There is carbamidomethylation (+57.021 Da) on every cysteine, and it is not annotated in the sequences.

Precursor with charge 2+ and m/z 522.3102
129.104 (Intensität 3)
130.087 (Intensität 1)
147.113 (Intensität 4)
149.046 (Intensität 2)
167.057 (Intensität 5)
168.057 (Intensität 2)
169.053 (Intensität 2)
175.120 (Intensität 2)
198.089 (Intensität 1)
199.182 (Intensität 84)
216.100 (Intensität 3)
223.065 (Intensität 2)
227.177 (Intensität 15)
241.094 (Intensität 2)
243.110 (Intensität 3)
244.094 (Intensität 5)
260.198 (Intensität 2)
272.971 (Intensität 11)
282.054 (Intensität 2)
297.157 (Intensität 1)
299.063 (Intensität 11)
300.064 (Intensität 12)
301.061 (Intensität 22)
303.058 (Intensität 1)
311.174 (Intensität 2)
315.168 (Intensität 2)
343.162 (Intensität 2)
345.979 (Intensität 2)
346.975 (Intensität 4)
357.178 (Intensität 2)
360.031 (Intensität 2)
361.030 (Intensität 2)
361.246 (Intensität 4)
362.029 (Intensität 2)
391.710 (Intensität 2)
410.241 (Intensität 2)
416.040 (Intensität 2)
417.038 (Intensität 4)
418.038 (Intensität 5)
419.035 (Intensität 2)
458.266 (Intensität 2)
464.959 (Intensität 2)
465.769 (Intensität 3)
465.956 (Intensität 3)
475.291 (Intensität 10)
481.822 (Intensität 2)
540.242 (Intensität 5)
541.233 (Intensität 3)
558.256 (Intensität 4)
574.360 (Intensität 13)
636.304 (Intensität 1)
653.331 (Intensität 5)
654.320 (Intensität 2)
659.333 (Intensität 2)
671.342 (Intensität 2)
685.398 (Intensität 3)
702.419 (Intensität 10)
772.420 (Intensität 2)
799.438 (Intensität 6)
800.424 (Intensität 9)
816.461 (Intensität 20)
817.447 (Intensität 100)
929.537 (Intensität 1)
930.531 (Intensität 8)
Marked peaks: 129.104 [y1-H2O] | 130.087 [y1-NH3] | 147.113 [y1] | 198.089 [internal NT-H2O] | 199.182 [a2] | 216.100 [internal NT] | 227.177 [b2] | 244.094 [internal N[Deamidated]Q] | 260.198 [y2] | 297.157 [internal VNT-H2O] | 315.168 [internal VNT] | 343.162 [internal N[Deamidated]QV] | 357.178 [internal IN[Deamidated]Q] | 361.246 [y3] | 458.266 [y4-NH3] | 465.769 [y8++] | 475.291 [y4] | 574.360 [y5] | 685.398 [y6-NH3] | 702.419 [y6] | 799.438 [y7-H2O] | 800.424 [y7-NH3] | 817.447 [y7] | 930.531 [y8]
Peptide call: LIN[Deamidated]QVNTIK
Match confidence: confident, 98%
Modifications: deamidation on N3 | Molecular formula: C46H82N12O15 | Calculated monoisotopic mass: 1042.6023 Da | Error: +3.4 ppm | Matched intensity: 64% | Backbone bonds with an ion: 8 of 8 | Measured neutral mass: 1042.606 Da | Residues the ladder does not order: none

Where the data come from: Derived from Homo sapiens. Proteins were proteolysed with trypsin. The experiment used HCD for fragmentation.